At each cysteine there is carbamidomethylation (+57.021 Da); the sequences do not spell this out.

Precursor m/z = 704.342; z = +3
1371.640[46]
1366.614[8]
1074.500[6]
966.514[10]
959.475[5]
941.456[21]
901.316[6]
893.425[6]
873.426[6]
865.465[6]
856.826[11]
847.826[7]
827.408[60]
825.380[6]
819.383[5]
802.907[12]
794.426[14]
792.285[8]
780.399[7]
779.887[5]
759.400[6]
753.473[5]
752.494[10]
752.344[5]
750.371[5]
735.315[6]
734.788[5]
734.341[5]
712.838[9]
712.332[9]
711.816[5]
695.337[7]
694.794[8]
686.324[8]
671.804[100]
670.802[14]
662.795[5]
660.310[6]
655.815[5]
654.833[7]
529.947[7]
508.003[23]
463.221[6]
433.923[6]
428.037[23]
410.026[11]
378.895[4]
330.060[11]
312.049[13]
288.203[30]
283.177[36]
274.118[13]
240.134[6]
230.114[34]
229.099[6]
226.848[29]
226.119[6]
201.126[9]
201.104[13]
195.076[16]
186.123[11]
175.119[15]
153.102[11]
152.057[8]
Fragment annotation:
m/z 175.12: y1
m/z 230.11: b2
m/z 283.18: internal PGK
m/z 288.20: y2
m/z 686.32: y12²⁺
m/z 750.37: y13²⁺
m/z 759.40: y6
m/z 827.41: y15²⁺
m/z 941.46: y17²⁺
m/z 959.48: y8
m/z 1074.50: y9
m/z 1371.64: y12
Sequences that fit:
* TQPMPGKPAEDAENELDIR (almost certain, 99%)
Modified residues: none | Chemical formula: C88H143N25O33S | Theoretical neutral mass: 2110.0001 Da | Bonds covered: 9 of 18 | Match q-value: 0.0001 | Neutral mass: 2110.004 Da

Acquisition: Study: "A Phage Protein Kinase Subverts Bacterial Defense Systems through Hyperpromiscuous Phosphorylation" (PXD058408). Sample species: Escherichia coli. Cells were lysed in guanidinium buffer, proteins precipitated on filter plates and digested with trypsin, and phosphopeptides enriched with Fe-NTA beads. The sample: material: cells. The digesting enzyme was trypsin. Fragmentation technique: HCD.